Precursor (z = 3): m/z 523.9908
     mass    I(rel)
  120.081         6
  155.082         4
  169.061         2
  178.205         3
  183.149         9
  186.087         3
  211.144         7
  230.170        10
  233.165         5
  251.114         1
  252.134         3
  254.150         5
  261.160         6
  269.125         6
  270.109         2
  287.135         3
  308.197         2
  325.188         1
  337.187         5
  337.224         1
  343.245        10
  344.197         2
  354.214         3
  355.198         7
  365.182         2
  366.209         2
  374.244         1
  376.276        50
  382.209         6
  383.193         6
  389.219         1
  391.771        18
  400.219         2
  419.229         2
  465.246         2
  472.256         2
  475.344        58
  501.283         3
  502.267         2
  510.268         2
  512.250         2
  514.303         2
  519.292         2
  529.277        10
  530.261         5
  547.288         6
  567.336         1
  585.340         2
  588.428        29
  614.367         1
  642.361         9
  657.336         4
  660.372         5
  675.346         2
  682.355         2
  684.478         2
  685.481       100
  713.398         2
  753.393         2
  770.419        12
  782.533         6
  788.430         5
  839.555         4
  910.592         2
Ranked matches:
#1 QGTIFLAGPPLVK(+229.16) (prob. 99%)
Modifications: a TMT 6/10/11-plex tag on K13 | Error: +0.8 ppm | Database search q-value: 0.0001 | Protein match: Methylcrotonoyl-CoA carboxylase beta chain, mitochondrial (Mccc2, Q3ULD5) | Location: 236-248 | Measured neutral mass: 1568.951 Da | Order not fixed by the main ion series: Q1-G2
Interpreted peaks:
120.081: imm(F)
155.082: int GP
169.061: b2-NH3
183.149: int PL-CO
186.087: b2
211.144: int PL
230.170: cleaved tag
233.165: int IF-CO
252.134: int GPP
261.160: int IF
269.125: b3-H2O
270.109: b3-NH3
287.135: b3
308.197: int PPL
343.245: y4++
374.244: int IFL
376.276: y1
382.209: b4-H2O
383.193: b4-NH3
389.219: int FLAG
391.771: y5++
400.219: b4
419.229: int GTIF
475.344: y2
519.292: a5
529.277: b5-H2O
530.261: b5-NH3
547.288: b5
588.428: y3
642.361: b6-H2O
660.372: b6
685.481: y4
713.398: b7-H2O
770.419: b8-H2O
782.533: y5
788.430: b8
839.555: y6
910.592: y7

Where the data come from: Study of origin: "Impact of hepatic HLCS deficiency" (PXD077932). Sample from Mus musculus. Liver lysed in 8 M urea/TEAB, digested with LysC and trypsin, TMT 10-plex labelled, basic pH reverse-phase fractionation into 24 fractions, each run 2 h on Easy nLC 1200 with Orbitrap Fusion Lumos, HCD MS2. Experimental condition: run type: fraction series; material: liver; genotype: Hlcs floxed; time: 24 h fasted; tmt mix: eGFP-injected control and iCre-injected Hlcs liver knockout; fraction: 8. The proteins underwent trypsin digestion. Tandem mass spectra were obtained on Orbitrap Fusion Lumos by means of HCD fragmentation.